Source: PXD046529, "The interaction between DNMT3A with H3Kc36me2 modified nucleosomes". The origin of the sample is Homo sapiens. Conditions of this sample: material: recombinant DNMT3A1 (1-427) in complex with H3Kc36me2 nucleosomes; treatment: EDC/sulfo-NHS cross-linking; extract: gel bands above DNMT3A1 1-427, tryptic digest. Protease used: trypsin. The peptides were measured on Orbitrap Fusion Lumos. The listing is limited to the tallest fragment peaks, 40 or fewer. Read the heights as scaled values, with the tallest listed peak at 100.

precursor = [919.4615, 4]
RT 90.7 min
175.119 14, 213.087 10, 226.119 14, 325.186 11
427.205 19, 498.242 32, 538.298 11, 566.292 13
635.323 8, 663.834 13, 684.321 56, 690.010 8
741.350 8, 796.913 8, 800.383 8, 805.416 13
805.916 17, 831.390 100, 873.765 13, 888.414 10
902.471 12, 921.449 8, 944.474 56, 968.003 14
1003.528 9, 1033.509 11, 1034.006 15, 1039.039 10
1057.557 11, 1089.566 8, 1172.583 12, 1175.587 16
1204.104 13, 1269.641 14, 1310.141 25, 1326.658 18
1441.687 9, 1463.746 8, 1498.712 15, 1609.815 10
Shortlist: unknown
Measured neutral mass: 3673.817 Da